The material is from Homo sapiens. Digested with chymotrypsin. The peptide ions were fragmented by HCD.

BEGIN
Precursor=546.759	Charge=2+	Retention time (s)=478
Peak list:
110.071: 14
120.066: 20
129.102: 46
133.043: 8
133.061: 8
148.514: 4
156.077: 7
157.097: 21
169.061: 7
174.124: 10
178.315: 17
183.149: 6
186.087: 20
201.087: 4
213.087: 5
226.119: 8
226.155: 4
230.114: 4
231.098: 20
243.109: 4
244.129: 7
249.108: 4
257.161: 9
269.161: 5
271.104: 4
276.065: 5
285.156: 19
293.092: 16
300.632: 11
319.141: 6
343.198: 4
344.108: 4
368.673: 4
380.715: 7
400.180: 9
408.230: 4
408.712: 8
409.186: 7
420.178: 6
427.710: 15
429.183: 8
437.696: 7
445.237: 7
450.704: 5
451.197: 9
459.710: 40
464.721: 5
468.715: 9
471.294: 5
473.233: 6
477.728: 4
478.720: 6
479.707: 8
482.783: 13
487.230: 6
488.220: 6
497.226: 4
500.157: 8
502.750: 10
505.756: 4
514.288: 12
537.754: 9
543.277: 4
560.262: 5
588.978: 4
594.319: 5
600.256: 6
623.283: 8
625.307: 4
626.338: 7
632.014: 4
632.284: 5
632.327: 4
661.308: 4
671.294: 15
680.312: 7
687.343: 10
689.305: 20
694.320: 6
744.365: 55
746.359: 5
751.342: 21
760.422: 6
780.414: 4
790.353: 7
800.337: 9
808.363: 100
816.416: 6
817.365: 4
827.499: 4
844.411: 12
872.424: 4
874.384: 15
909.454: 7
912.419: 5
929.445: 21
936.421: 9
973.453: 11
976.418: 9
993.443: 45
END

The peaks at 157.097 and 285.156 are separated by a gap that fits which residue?
The gap amounts to 128.059; the matching residue is glutamine (Q) at residue mass 128.059.

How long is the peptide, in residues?
It has 11 residues.

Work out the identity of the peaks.
120.066 → y1
249.108 → y2
623.283 → y5
694.320 → y6
751.342 → y7
808.363 → y8
936.421 → y9
468.715 → y9++
993.443 → y10
497.226 → y10++
157.097 → b2
285.156 → b3
626.338 → b7
844.411 → b9
973.453 → b10
487.230 → b10++
231.098 → y2-H2O
687.343 → y7-CH4SO
744.365 → y8-CH4SO
790.353 → y8-H2O
872.424 → y9-CH4SO
459.710 → y9-H2O++
929.445 → y10-CH4SO
976.418 → y10-NH3
488.220 → y10-H2O++
780.414 → b9-CH4SO
909.454 → b10-CH4SO
478.720 → b10-NH3++
129.102 → a2
257.161 → a3
816.416 → a9
537.754 → p-H2O++
186.087 → int(GQ)
201.087 → int(AE)
243.109 → int(GQG)

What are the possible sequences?
1) VGQGGARM[+15.9949]AET	99%

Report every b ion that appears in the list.
b2, b3, b7, b9 and b10.